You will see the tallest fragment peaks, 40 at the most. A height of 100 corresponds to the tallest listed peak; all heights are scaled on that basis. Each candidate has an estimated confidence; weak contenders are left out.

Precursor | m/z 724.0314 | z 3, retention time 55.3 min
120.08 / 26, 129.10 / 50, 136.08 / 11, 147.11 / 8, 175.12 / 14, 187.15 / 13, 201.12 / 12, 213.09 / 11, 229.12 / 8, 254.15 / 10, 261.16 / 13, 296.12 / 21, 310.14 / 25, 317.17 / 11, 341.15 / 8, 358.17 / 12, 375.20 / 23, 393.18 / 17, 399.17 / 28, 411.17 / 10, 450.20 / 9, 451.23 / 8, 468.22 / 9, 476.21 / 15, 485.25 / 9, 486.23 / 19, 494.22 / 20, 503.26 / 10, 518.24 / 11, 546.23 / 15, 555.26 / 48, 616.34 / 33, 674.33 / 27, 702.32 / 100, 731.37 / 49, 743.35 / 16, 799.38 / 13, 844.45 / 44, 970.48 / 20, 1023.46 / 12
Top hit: [Carbamidomethyl]-VPWDFPPDTTLLDLQNNK 0.75
Ions assigned: b5 702.32; a1 129.10; y6 731.37; b4 555.26; y7 844.45; y5 616.34; internal PWD 399.17; a5 674.33; Imm-F 120.08; internal PPD 310.14; y3 375.20; y4-17 486.23; internal PWDF 546.23; y2 261.16; b6 799.38; internal LD-28 201.12; y3-17 358.17; internal PD 213.09; y4 503.26; b2 254.15; y4-18 485.25; internal LD 229.12; y1 147.11

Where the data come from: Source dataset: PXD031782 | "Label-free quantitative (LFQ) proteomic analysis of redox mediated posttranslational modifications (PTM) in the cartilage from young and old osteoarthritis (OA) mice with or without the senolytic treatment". Sample from Mus musculus. Sample conditions: strain: C57BL/6; material: knee joint cartilage; health: osteoarthritis (anterior cruciate ligament transection). Digestion was done with trypsin. Data acquired on Q Exactive HF.